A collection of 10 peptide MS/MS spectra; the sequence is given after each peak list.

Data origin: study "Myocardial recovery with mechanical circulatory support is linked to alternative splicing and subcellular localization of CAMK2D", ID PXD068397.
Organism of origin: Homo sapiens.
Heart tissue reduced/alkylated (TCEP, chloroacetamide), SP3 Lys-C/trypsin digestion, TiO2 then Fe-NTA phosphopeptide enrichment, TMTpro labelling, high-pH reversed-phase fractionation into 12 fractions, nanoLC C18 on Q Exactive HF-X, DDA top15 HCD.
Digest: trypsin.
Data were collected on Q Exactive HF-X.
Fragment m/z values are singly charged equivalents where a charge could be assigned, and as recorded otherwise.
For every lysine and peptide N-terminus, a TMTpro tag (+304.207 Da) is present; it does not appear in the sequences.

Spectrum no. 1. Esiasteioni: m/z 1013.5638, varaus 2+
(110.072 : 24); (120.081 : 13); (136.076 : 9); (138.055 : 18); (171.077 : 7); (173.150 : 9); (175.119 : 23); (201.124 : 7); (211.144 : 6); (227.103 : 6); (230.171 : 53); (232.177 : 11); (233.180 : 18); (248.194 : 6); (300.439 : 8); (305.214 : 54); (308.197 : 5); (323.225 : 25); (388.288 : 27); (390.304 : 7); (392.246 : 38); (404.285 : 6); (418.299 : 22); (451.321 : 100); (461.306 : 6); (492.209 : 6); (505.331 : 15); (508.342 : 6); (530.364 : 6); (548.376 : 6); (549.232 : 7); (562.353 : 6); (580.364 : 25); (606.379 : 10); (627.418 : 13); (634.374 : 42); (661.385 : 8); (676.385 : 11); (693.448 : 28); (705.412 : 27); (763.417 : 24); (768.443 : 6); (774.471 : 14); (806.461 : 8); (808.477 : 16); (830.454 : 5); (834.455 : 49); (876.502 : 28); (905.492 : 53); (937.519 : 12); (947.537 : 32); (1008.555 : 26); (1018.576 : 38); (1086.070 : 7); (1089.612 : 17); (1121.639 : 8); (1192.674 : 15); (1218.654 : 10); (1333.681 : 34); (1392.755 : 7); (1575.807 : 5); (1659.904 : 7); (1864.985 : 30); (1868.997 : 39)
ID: SLEAEALAEDIEK (almost certain, 99%)
Peak labels: y1 = 451.321; whole tag = 305.214; b6 = 905.492; b5 = 834.455; b3 = 634.374; b7 = 1018.576; b1 = 392.246; b10 = 1333.681; y3 = 693.448; b4 = 705.412; y6 = 1008.555; y2 = 580.364; b8 = 1089.612; y4 = 808.477; b2 = 505.331; y8 = 1192.674; y5 = 937.519; b9 = 1218.654; a3 = 606.379; a5 = 806.461; y7 = 1121.639; y10 = 1392.755; y2-H2O = 562.353; b12 = 1575.807

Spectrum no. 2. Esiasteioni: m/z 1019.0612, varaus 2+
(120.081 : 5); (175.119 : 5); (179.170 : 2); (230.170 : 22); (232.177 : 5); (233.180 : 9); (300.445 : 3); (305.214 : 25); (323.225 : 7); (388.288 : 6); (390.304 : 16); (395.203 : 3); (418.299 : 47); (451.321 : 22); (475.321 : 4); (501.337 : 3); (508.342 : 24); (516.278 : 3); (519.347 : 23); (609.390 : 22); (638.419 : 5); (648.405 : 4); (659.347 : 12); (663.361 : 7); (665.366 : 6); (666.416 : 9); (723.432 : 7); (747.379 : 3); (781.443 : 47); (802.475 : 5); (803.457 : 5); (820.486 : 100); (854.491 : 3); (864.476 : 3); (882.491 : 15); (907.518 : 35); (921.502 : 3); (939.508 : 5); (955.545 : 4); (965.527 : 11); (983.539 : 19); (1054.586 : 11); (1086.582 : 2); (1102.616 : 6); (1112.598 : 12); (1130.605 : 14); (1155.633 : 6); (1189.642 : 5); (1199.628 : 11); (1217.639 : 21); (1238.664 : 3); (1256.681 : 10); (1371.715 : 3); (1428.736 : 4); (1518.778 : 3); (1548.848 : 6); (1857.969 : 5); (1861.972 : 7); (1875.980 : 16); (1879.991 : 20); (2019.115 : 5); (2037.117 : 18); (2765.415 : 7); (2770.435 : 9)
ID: LTFDTTFSPNTGK (almost certain, 99%)
Peak labels: y5 = 820.486; b4 = 781.443; b1 = 418.299; y6 = 907.518; whole tag = 305.214; y2 = 508.342; b2 = 519.347; y1 = 451.321; y3 = 609.390; b8 = 1217.639; b6 = 983.539; precursor = 2037.117; a1 = 390.304; b5 = 882.491; b7 = 1130.605; b7-H2O = 1112.598; b8-H2O = 1199.628; b6-H2O = 965.527; y7 = 1054.586; y9 = 1256.681; b3 = 666.416; y4 = 723.432; y8 = 1155.633; a7 = 1102.616; a8 = 1189.642; imm. F = 120.081; a3 = 638.419; y5-H2O = 802.475; y5-NH3 = 803.457; a6 = 955.545; b3-H2O = 648.405; b10 = 1428.736; y9-H2O = 1238.664; b5-H2O = 864.476; y10 = 1371.715; b2-H2O = 501.337; y11 = 1518.778; a5 = 854.491

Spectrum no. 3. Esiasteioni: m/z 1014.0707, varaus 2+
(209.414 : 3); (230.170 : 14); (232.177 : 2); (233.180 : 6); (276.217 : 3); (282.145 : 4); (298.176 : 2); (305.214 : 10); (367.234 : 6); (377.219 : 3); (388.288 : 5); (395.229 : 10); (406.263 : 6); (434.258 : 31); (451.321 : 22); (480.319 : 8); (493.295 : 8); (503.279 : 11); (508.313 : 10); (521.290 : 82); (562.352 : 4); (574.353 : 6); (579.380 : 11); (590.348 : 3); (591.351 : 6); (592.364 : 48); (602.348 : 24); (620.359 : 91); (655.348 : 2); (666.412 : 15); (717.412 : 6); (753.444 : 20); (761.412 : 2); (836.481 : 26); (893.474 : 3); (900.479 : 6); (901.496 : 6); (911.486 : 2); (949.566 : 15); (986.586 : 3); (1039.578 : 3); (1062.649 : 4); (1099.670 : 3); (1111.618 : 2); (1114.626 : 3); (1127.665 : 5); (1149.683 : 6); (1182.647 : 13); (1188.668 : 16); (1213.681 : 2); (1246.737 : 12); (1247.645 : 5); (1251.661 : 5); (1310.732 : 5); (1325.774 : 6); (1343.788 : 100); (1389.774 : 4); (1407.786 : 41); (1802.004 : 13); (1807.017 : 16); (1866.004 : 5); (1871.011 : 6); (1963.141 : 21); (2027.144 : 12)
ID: ESVPPSIIM(+15.99)SSQK (almost certain, 99%)
Peak labels: y10-CH4SO = 1343.788; b3 = 620.359; b2 = 521.290; a3 = 592.364; y10 = 1407.786; b1 = 434.258; y5-CH4SO = 836.481; b3-H2O = 602.348; y1 = 451.321; y4 = 753.444; y3 = 666.412; y6-CH4SO = 949.566; y9-CH4SO = 1246.737; precursor = 2027.144; b2-H2O = 503.279; y2 = 579.380; internal-PPSI = 395.229; whole tag = 305.214; internal-PPSII = 508.313; a2 = 493.295; y8-CH4SO = 1149.683; b4 = 717.412; y5 = 900.479; b6 = 901.496; a1 = 406.263; b8 = 1127.665; y9 = 1310.732; y7-CH4SO = 1062.649; internal-PPS = 282.145; y2-NH3 = 562.352; y10-H2O = 1389.774; a8 = 1099.670; internal-PPSIIM(+15.99) = 655.348; internal-PSI = 298.176; y8 = 1213.681

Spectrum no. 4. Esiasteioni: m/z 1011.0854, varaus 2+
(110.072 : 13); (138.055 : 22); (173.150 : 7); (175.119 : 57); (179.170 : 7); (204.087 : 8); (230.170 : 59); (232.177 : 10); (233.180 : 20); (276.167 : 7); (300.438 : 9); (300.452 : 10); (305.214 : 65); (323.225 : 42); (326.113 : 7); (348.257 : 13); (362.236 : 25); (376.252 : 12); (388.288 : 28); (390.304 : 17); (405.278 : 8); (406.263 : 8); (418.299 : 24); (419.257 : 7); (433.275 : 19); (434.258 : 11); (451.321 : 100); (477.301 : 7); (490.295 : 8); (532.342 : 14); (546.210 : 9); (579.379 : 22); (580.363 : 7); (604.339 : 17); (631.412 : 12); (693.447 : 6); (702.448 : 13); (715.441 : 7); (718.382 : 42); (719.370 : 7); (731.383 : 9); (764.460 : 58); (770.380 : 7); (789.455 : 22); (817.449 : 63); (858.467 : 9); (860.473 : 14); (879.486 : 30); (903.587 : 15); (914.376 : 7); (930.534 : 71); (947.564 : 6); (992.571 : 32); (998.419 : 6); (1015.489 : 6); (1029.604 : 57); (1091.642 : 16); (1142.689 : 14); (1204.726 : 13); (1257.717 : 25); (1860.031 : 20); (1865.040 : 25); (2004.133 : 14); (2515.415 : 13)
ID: GAGNNVLVIDGQQK (almost certain, 99%)
Peak labels: y1 = 451.321; b7 = 930.534; whole tag = 305.214; b6 = 817.449; y4 = 764.460; b8 = 1029.604; b5 = 718.382; y6 = 992.571; y5 = 879.486; b1 = 362.236; b10 = 1257.717; y2 = 579.379; a6 = 789.455; b2 = 433.275; b4 = 604.339; y7 = 1091.642; b9 = 1142.689; y8 = 1204.726; b3 = 490.295; a2 = 405.278

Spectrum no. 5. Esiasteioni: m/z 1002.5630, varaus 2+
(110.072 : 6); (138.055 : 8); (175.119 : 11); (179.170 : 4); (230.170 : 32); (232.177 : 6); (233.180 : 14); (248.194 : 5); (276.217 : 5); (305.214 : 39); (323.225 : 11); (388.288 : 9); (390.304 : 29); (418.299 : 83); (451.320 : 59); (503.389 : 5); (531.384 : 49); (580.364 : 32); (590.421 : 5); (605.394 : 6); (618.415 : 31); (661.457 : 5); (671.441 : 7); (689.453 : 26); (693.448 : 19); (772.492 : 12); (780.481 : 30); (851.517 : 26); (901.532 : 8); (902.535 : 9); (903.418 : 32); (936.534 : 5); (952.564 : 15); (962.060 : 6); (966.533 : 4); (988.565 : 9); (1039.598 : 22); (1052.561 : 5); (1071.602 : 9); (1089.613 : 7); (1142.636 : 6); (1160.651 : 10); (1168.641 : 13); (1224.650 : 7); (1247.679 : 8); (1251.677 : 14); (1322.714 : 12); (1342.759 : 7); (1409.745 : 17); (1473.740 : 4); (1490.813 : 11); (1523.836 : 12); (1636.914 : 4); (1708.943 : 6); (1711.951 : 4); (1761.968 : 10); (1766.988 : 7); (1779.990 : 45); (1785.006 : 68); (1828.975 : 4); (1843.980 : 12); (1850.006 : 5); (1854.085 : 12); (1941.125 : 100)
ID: LLSAM(+15.99)ESTASLEK (almost certain, 99%)
Peak labels: b1 = 418.299; y1 = 451.320; b2 = 531.384; whole tag = 305.214; y2 = 580.364; b3 = 618.415; y4 = 780.481; a1 = 390.304; b4 = 689.453; y5 = 851.517; y7 = 1039.598; y3 = 693.448; y11-CH4SO = 1409.745; y6 = 952.564; y9-CH4SO = 1251.677; y8 = 1168.641; b5-CH4SO = 772.492; y10-CH4SO = 1322.714; b9-CH4SO = 1160.651; b7-CH4SO = 988.565; b6-CH4SO M+1 = 902.535; b10-CH4SO = 1247.679; b6-CH4SO = 901.532; b9 = 1224.650; b4-H2O = 671.441; b8-CH4SO = 1089.613; a3 = 590.421; a4 = 661.457; a2 = 503.389; b7 = 1052.561; y11 = 1473.740

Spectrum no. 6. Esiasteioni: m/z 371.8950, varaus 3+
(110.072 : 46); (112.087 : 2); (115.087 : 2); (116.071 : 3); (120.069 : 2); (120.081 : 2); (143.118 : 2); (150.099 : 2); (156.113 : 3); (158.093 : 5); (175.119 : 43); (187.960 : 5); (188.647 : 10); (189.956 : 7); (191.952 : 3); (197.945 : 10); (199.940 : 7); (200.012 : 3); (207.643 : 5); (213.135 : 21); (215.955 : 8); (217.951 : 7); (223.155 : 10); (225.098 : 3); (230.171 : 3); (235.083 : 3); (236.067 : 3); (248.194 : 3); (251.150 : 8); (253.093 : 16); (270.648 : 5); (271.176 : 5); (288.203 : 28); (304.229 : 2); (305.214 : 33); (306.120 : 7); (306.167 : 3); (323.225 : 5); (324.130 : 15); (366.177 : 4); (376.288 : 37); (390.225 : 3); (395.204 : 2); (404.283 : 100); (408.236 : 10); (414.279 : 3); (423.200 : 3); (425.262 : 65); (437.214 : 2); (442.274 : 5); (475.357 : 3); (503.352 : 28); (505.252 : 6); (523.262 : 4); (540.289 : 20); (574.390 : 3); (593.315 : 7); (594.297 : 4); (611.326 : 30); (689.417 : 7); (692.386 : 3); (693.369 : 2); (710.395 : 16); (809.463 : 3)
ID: VVADHIR (almost certain, 98%)
Peak labels: b1 = 404.283; y3 = 425.262; imm. H = 110.072; y1 = 175.119; a1 = 376.288; whole tag = 305.214; y5 = 611.326; y2 = 288.203; b2 = 503.352; y3++ = 213.135; y4 = 540.289; y6 = 710.395; internal-DH = 253.093; internal-ADH = 324.130; internal-HI-CO = 223.155; y3-NH3 = 408.236; internal-HI = 251.150; b4 = 689.417; y5-H2O = 593.315; y2-NH3 = 271.176; y1-NH3 = 158.093; y4++ = 270.648; y4-NH3 = 523.262; internal-DHI = 366.177; y5-NH3 = 594.297; b3 = 574.390; y5++ = 306.167; internal-DH-CO = 225.098; y6-H2O = 692.386; a2 = 475.357; internal-VADH = 423.200; imm. R-NH3 = 112.087; y6-NH3 = 693.369; internal-ADHI = 437.214

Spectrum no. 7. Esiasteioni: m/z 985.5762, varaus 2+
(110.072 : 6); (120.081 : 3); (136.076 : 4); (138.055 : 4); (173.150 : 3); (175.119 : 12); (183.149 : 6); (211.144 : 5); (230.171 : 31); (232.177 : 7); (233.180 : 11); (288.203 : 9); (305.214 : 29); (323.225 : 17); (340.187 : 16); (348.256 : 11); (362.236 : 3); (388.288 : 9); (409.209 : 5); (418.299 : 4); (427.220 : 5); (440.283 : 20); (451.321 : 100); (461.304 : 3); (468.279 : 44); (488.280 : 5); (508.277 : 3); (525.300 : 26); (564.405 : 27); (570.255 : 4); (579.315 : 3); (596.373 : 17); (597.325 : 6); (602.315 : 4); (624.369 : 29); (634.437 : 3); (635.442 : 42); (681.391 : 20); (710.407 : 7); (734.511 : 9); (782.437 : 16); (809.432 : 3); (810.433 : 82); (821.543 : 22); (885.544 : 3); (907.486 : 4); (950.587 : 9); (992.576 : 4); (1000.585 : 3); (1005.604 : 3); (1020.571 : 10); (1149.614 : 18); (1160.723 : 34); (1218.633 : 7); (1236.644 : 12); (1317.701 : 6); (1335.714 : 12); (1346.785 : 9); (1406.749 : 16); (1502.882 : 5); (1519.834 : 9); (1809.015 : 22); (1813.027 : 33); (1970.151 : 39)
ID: YGVGEPLESVAIK (almost certain, 99%)
Peak labels: y1 = 451.321; b5 = 810.433; b1 = 468.279; y3 = 635.442; precursor = 1970.151; y8 = 1160.723; whole tag = 305.214; b3 = 624.369; y2 = 564.405; b2 = 525.300; y5 = 821.543; a1 = 440.283; b4 = 681.391; b8 = 1149.614; a3 = 596.373; b11 = 1406.749; a5 = 782.437; internal-EPL = 340.187; b9 = 1236.644; b10 = 1335.714; b7 = 1020.571; y10 = 1346.785; y6 = 950.587; y4 = 734.511; b12 = 1519.834; b9-H2O = 1218.633; internal-PLESVA = 597.325; b10-H2O = 1317.701; internal-PL-CO = 183.149; internal-PLES = 427.220; y12 = 1502.882; internal-PL = 211.144; imm. Y = 136.076; b6 = 907.486; a7 = 992.576

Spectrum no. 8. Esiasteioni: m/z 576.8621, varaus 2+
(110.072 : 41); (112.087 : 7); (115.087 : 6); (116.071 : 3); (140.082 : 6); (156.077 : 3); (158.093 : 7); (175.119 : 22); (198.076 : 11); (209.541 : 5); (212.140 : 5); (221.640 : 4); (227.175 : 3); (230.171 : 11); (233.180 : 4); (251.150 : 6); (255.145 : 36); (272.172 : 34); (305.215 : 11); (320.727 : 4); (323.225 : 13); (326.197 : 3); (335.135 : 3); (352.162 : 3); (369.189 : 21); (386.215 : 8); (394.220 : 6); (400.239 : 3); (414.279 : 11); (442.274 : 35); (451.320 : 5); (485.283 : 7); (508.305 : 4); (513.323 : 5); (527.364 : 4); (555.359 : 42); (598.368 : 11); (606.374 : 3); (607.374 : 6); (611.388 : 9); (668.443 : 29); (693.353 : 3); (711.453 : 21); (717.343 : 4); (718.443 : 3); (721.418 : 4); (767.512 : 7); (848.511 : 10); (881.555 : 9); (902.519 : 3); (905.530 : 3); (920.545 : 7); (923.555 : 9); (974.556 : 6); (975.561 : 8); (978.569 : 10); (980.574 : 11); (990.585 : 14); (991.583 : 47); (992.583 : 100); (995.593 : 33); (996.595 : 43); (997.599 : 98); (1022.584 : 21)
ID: HLLVNPR (almost certain, 99%)
Peak labels: b2 = 555.359; imm. H = 110.072; y2-NH3 = 255.145; b1 = 442.274; y2 = 272.172; b3 = 668.443; y1 = 175.119; y3-NH3 = 369.189; y6 = 711.453; whole tag = 305.215; y5 = 598.368; a1 = 414.279; b5 = 881.555; y3 = 386.215; imm. R-NH3 = 112.087; b4 = 767.512; y4 = 485.283; y1-NH3 = 158.093; a2 = 527.364

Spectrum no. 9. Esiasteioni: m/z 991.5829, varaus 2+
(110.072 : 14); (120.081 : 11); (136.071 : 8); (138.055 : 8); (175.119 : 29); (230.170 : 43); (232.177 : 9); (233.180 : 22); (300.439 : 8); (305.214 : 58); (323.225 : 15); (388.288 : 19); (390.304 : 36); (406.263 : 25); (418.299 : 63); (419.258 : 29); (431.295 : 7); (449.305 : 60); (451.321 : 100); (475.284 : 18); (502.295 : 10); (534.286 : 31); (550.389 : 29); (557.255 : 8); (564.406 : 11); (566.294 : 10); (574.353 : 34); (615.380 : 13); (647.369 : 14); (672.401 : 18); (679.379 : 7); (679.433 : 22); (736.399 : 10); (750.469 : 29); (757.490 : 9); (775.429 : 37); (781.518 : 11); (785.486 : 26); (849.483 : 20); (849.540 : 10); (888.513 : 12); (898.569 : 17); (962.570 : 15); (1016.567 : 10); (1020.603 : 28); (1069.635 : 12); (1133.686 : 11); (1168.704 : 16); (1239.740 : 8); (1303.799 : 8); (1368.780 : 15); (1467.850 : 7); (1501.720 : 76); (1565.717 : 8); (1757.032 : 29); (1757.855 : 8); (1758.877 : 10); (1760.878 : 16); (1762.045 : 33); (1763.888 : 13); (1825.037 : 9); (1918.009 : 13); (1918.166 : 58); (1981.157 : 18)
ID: NM(+15.99)LGLLGNVAEVK (almost certain, 99%)
Peak labels: y1 = 451.321; whole tag = 305.214; y4 = 750.469; b1 = 419.258; y2 = 550.389; y7 = 1020.603; b5-CH4SO = 785.486; y3 = 679.433; b5 = 849.483; b4-CH4SO = 672.401; b6-CH4SO = 898.569; b9-CH4SO = 1168.704; b11-CH4SO = 1368.780; b6 = 962.570; y9-NH3++ = 615.380; b8-CH4SO = 1069.635; y8 = 1133.686; b2 = 566.294; y7-NH3++ = 502.295; y5 = 849.540; b4 = 736.399; y10 = 1303.799; b10-CH4SO = 1239.740; b12-CH4SO = 1467.850; b3 = 679.379

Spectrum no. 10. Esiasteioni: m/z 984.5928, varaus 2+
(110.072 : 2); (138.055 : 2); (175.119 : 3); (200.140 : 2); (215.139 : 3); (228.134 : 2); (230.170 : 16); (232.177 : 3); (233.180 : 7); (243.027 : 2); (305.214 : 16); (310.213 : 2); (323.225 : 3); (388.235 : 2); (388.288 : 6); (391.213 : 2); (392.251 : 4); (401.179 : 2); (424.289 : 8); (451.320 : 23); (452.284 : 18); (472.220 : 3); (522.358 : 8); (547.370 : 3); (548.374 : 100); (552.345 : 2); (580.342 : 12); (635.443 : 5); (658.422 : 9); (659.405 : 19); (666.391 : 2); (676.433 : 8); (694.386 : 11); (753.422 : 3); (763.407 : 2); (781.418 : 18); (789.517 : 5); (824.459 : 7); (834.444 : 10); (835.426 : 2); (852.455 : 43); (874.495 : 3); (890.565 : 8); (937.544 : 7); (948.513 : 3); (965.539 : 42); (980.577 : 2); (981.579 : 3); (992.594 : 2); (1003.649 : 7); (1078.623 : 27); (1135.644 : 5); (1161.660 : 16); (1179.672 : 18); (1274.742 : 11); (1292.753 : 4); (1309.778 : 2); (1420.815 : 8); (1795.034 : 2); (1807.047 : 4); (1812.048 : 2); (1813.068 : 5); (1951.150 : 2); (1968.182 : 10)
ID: FQNSAILTIQPK (almost certain, 99%)
Peak labels: y2 = 548.374; b5 = 852.455; b6 = 965.539; b7 = 1078.623; y1 = 451.320; y3-NH3 = 659.405; b1 = 452.284; b8 = 1179.672; b4 = 781.418; whole tag = 305.214; b8-H2O = 1161.660; b2 = 580.342; b3 = 694.386; b9-H2O = 1274.742; precursor = 1968.182; b5-H2O = 834.444; y3-H2O = 658.422; y3 = 676.433; y5 = 890.565; b10 = 1420.815; a1 = 424.289; a6 = 937.544; a5 = 824.459; y6 = 1003.649; y4 = 789.517; b9 = 1292.753; b6-NH3 = 948.513; a4 = 753.422; internal-LT = 215.139; b5-NH3 = 835.426; b4-H2O = 763.407; a2 = 552.345; a3 = 666.391; internal-QNSA = 401.179